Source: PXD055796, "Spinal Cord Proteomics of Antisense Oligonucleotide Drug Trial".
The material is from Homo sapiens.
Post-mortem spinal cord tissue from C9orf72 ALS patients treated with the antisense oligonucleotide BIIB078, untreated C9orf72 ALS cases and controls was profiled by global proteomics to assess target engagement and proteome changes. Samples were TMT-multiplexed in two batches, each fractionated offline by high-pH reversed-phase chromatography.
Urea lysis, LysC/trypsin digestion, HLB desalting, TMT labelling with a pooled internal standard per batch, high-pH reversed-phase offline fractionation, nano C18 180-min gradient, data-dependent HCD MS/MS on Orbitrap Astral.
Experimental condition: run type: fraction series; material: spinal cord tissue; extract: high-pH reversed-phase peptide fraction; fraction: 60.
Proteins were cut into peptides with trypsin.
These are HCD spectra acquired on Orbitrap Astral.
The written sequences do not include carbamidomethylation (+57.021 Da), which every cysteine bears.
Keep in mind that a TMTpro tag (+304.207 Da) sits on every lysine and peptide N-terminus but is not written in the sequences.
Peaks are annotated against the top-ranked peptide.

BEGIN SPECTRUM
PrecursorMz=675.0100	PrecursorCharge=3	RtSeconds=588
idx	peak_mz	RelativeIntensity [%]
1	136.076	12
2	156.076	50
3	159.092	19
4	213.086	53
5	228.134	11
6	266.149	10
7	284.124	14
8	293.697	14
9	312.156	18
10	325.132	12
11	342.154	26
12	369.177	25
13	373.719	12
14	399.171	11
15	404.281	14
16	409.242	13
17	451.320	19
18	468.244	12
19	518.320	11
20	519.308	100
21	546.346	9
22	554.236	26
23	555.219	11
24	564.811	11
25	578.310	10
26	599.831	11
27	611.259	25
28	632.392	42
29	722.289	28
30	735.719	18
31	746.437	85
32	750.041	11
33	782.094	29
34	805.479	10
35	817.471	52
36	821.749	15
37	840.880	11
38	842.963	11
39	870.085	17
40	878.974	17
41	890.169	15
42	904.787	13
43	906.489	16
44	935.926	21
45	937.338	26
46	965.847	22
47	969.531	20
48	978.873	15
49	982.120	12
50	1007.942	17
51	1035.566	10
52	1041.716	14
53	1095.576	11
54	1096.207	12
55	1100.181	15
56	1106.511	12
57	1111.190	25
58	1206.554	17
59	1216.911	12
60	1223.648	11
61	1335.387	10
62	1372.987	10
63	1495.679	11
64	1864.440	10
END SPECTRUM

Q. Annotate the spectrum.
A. 156.076 (y1); 342.154 (y2); 554.236 (y4); 611.259 (y5); 1206.554 (y11); 404.281 (b1); 519.308 (b2); 632.392 (b3); 746.437 (b4); 817.471 (b5); 722.289 (y6-NH3); 284.124 (int. APD); 312.156 (int. PDV); 369.177 (int. PDVG); 468.244 (int. PDVGV); 159.092 (imm. W)

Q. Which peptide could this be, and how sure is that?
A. VDINAPDVGVQGPDWH
Confidence: firm
Alternative assignments: none

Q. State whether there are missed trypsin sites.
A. Count: 0.

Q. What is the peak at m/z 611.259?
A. Identity of m/z 611.259: y5 - the last 5 residues (GPDWH), charge 1+.

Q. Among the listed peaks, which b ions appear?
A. b1, b2, b3, b4 and b5.